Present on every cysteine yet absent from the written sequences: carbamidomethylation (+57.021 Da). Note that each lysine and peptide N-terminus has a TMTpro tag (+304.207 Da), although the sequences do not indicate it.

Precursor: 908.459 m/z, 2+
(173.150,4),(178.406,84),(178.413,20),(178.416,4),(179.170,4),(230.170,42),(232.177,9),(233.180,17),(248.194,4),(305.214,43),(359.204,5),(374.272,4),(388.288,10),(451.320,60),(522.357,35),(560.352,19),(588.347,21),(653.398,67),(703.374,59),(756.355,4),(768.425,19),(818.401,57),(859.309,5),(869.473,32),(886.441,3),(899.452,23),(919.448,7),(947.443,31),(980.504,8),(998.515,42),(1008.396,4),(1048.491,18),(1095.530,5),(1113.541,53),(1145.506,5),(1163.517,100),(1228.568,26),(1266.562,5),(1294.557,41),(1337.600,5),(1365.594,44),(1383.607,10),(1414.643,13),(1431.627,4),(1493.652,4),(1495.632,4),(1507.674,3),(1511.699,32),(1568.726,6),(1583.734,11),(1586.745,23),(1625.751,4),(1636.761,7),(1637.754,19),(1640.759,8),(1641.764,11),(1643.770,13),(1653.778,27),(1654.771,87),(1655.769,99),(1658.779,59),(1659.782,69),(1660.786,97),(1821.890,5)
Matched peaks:
- 305.214: cleaved tag
- 374.272: a(1)
- 451.320: y(1)
- 522.357: y(2)
- 560.352: a(2)
- 588.347: b(2)
- 653.398: y(3)
- 703.374: b(3)
- 768.425: y(4)
- 818.401: b(4)
- 869.473: y(5)
- 899.452: precursor-18^2+
- 919.448: a(5)
- 947.443: b(5)
- 980.504: y(6)-18
- 998.515: y(6)
- 1048.491: b(6)
- 1095.530: y(7)-18
- 1113.541: y(7)
- 1145.506: b(7)-18
- 1163.517: b(7)
- 1228.568: y(8)
- 1266.562: a(8)
- 1294.557: b(8)
- 1337.600: a(9)
- 1365.594: b(9)
- 1414.643: y(9)
Sequence: PWDDETDMAK (prob. 0.99)
Modified residues: only the fixed ones; Elemental formula: C67[13C]14H124N14[15N]4O26S; Matched intensity: 51%; Bonds covered: 9 of 9; Protein match: Elongation factor 1-beta (EEF1B2, P24534); Residues the ladder does not order: none

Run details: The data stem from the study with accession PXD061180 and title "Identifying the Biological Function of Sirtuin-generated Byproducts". The sample comes from Homo sapiens. Conditions of this sample: strain: HCT116; material: cell lysate; extract: soluble fraction after 48-58 °C heat gradient; multiplexed treatments: water control, O-acetyl-ADP-ribose, ADP-ribose, nicotinamide, NAD, AMP (1 mM each). The proteins underwent trypsin digestion. Instrument and fragmentation method: Orbitrap Fusion Lumos, HCD.